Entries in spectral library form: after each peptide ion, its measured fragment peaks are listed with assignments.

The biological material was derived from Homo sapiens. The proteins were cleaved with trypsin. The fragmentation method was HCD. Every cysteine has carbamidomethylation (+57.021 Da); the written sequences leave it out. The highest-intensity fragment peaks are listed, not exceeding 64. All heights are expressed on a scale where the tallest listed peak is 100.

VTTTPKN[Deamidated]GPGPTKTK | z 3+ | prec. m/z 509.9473
productMz: 128.107 I: 17
productMz: 129.102 I: 26 assignment: y1-H2O
productMz: 173.128 I: 40 assignment: a2
productMz: 183.114 I: 5 assignment: b2-H2O
productMz: 201.123 I: 19 assignment: b2
productMz: 226.155 I: 19 assignment: internal-PK
productMz: 231.113 I: 8
productMz: 283.202 I: 100
productMz: 347.441 I: 5
productMz: 468.214 I: 5
productMz: 469.225 I: 7
productMz: 500.725 I: 10
productMz: 501.224 I: 10
productMz: 563.315 I: 41 assignment: y11 2+
productMz: 574.357 I: 9 assignment: y5
productMz: 613.844 I: 10 assignment: y12 2+
productMz: 633.350 I: 6
productMz: 642.273 I: 5
productMz: 664.356 I: 18 assignment: y13 2+
productMz: 665.372 I: 7
productMz: 714.885 I: 31 assignment: y14 2+
productMz: 743.317 I: 7
productMz: 785.448 I: 9 assignment: y8
productMz: 800.399 I: 6 assignment: b8
productMz: 900.474 I: 17 assignment: y9
Estimated confidence: 0.99

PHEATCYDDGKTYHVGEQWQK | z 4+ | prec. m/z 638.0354
productMz: 176.021 I: 11
productMz: 178.054 I: 100
productMz: 194.032 I: 5
productMz: 210.026 I: 44
productMz: 212.042 I: 5
productMz: 226.120 I: 5
productMz: 235.119 I: 63 assignment: b2
productMz: 237.125 I: 12
productMz: 246.081 I: 11
productMz: 257.160 I: 5 assignment: y2-H2O
productMz: 258.145 I: 6 assignment: y2-NH3
productMz: 260.042 I: 13
productMz: 272.009 I: 5
productMz: 275.172 I: 9 assignment: y2
productMz: 334.645 I: 4
productMz: 364.163 I: 11 assignment: b3
productMz: 377.556 I: 14
productMz: 402.178 I: 26 assignment: internal-TYH
productMz: 435.200 I: 5 assignment: b4
productMz: 437.727 I: 6 assignment: y7 2+
productMz: 460.937 I: 13
productMz: 461.255 I: 11 assignment: y3
productMz: 461.929 I: 35
productMz: 487.691 I: 6 assignment: b8 2+
productMz: 503.941 I: 36
productMz: 506.257 I: 66 assignment: y8 2+
productMz: 518.240 I: 11 assignment: b5-H2O
productMz: 526.265 I: 5
productMz: 536.249 I: 6 assignment: b5
productMz: 549.905 I: 6
productMz: 559.234 I: 13 assignment: b14 3+
productMz: 571.987 I: 6
productMz: 587.790 I: 6 assignment: y9 2+
productMz: 589.313 I: 5 assignment: y4
productMz: 613.772 I: 25 assignment: y20 4+
productMz: 614.023 I: 30 assignment: y20 4+ 13C
productMz: 614.276 I: 28 assignment: y20 4+ 13C2
productMz: 616.521 I: 10
productMz: 633.785 I: 15 assignment: prec-NH3 4+
productMz: 634.037 I: 12 assignment: prec-NH3 4+ 13C
productMz: 696.275 I: 23 assignment: b6
productMz: 697.290 I: 13
productMz: 705.650 I: 11 assignment: y17 3+
productMz: 729.323 I: 13 assignment: y18 3+
productMz: 730.865 I: 13 assignment: y12 2+
productMz: 749.656 I: 4
productMz: 755.406 I: 10
productMz: 769.817 I: 5 assignment: b13 2+
productMz: 772.342 I: 5 assignment: y19 3+
productMz: 772.666 I: 5
productMz: 775.373 I: 82 assignment: y6
productMz: 788.380 I: 20 assignment: y13 2+
productMz: 815.361 I: 5
productMz: 816.359 I: 5
productMz: 818.023 I: 6 assignment: y20 3+
productMz: 818.693 I: 12
productMz: 838.346 I: 17 assignment: b14 2+
productMz: 845.895 I: 23 assignment: y14 2+
productMz: 874.442 I: 35 assignment: y7
productMz: 927.420 I: 27 assignment: y15 2+
productMz: 974.364 I: 5 assignment: b8
productMz: 1011.511 I: 16 assignment: y8
productMz: 1012.497 I: 6
productMz: 1028.507 I: 9
Estimated confidence: 0.99

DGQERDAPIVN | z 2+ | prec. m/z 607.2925
productMz: 84.081 I: 3
productMz: 86.097 I: 6 assignment: immonium L/I
productMz: 87.056 I: 5 assignment: immonium N
productMz: 133.061 I: 73 assignment: y1
productMz: 178.053 I: 22
productMz: 183.149 I: 4 assignment: internal-PI-CO
productMz: 210.026 I: 16
productMz: 211.143 I: 3 assignment: internal-PI
productMz: 215.102 I: 16 assignment: y2-NH3
productMz: 232.129 I: 44 assignment: y2
productMz: 262.085 I: 3
productMz: 346.173 I: 10
productMz: 386.664 I: 6 assignment: b7 2+
productMz: 426.185 I: 4 assignment: b8-H2O 2+
productMz: 435.192 I: 31 assignment: b8 2+
productMz: 442.267 I: 6 assignment: y4
productMz: 477.735 I: 5
productMz: 491.734 I: 3 assignment: b9 2+
productMz: 539.257 I: 5
productMz: 541.270 I: 4 assignment: b10 2+
productMz: 562.258 I: 3
productMz: 589.242 I: 4
productMz: 590.318 I: 8
productMz: 590.805 I: 3
productMz: 701.283 I: 4 assignment: b6
productMz: 772.326 I: 37 assignment: b7
productMz: 773.318 I: 12
productMz: 808.375 I: 10
productMz: 868.429 I: 4
productMz: 954.465 I: 19 assignment: a9
productMz: 982.272 I: 4
productMz: 982.460 I: 100 assignment: b9
productMz: 1053.527 I: 10 assignment: a10
productMz: 1081.516 I: 34 assignment: b10
Estimated confidence: 0.99

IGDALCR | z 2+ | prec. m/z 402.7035
productMz: 69.071 I: 4
productMz: 70.066 I: 1
productMz: 72.081 I: 2
productMz: 86.097 I: 100 assignment: immonium L/I
productMz: 143.118 I: 4 assignment: a2
productMz: 171.113 I: 8 assignment: b2
productMz: 175.119 I: 5 assignment: y1
productMz: 178.053 I: 2
productMz: 286.140 I: 2 assignment: b3
productMz: 380.192 I: 1
productMz: 418.220 I: 2
productMz: 519.268 I: 12 assignment: y4
productMz: 634.294 I: 11 assignment: y5
productMz: 673.305 I: 2 assignment: y6-H2O
productMz: 674.293 I: 1 assignment: y6-NH3
productMz: 691.315 I: 47 assignment: y6
Estimated confidence: 0.98